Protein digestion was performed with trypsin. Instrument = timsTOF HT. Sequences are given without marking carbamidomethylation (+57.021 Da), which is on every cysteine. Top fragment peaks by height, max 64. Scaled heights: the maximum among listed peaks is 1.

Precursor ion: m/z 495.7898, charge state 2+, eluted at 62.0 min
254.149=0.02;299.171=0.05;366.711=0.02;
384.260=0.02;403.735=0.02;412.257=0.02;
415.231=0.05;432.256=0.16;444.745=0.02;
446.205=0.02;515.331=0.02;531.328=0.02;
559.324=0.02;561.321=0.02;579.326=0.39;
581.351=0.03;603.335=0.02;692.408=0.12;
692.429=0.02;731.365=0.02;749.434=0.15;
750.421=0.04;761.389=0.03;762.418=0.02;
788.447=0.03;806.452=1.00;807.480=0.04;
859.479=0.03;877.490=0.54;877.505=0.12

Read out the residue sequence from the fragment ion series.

Precursor (2+) at m/z 495.7898: neutral mass 989.565 Da.

The y series is read from the C-terminus and starts from water plus a proton (19.018):
y ion 432.256: +413.238 = a stretch that the mass alone does not identify
y ion 579.326: +147.070 = F
y ion 692.408: +113.082 = L/I
y ion 749.434: +57.026 = G
y ion 806.452: +57.018 = G
y ion 877.490: +71.038 = A
Between the last y ion and the whole peptide (MH+): 113.08 = L/I

b series from the N-terminal end, starting value H+ (1.007):
b ion 299.171: +298.164 = a stretch that the mass alone does not identify
b ion 412.257: +113.086 = L/I
b ion 559.324: +147.067 = F
MH+ minus water minus the last b ion: 413.24 = a stretch that the mass alone does not identify

So far the sequence reads LAGGLF<gap 413.238>, with masses in place of the unread parts. Read L as L or I.

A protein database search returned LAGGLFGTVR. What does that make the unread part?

GTVR accounts for the 413.238 gap (calc. 413.239).
Calculated mass 989.566 Da; observed 989.565 Da.

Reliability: secure
Assignments:
m/z 299.171: b4
m/z 366.711: y7-17^2+
m/z 384.260: a5
m/z 403.735: y8^2+
m/z 412.257: b5
m/z 415.231: y4-17
m/z 432.256: y4
m/z 531.328: a6
m/z 559.324: b6
m/z 561.321: y5-18
m/z 579.326: y5
m/z 692.408: y6
m/z 749.434: y7
m/z 788.447: y8-18
m/z 806.452: y8
m/z 859.479: y9-18
m/z 877.490: y9